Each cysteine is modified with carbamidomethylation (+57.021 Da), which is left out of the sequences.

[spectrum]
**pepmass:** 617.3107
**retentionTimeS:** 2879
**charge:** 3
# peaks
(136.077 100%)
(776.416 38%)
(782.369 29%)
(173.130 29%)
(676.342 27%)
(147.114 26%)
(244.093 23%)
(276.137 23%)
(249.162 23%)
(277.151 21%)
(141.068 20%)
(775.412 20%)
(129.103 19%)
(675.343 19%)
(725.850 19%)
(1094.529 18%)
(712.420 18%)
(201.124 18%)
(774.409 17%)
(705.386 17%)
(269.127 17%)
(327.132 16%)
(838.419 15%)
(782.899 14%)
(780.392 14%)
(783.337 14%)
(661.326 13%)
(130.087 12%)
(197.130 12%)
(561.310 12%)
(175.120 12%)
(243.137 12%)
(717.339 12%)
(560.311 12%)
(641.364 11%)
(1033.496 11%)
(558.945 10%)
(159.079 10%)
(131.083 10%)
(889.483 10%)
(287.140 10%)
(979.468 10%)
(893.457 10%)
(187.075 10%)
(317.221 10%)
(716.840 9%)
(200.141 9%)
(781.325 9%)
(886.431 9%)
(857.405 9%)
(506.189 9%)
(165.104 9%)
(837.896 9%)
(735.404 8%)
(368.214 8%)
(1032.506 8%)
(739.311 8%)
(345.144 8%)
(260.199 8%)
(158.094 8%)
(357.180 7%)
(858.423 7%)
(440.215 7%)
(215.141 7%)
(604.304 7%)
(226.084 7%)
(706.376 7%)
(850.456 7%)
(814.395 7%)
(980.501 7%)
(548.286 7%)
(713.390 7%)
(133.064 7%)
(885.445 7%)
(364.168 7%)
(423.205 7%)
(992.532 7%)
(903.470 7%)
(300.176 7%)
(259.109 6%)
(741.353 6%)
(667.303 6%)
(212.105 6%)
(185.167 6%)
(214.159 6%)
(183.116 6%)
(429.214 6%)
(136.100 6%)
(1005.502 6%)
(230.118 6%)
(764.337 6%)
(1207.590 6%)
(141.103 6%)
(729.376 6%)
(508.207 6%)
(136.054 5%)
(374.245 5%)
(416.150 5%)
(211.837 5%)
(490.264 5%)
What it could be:
1. GTQIENIDEDFRDGLK (confidence 99%)
Modifications: none | Elemental formula: C78H124N22O30 | Calculated mass: 1848.8854 Da | Share of listed intensity explained: 23% | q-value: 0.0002 | Source protein: Alpha-actinin-4 (ACTN4, O43707) | Species: Homo sapiens | Precursor neutral mass: 1848.910 Da
Peak labels: y1 (147.114), y2 (260.199), y3 (317.221), y6 (735.404), y6^2+ (368.214), y7 (850.456), y8 (979.468), y9 (1094.529), y10 (1207.590), y10^2+ (604.304), y11^2+ (661.326), y12^2+ (725.850), b2 (159.079), b3 (287.140), y1-18 (129.103), y1-17 (130.087), y12-18^2+ (716.840), y12-17^2+ (717.339), y14-17^2+ (837.896), b2-18 (141.068), b3-18 (269.127), a2 (131.083), IEN internal (357.180)

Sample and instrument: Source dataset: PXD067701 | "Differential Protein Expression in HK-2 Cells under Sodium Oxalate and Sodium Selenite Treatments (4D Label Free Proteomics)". Material from Homo sapiens was analysed. The sample: strain: HK-2; material: cells. Peptides were generated by digestion with trypsin. Run on Q Exactive, fragmented with HCD.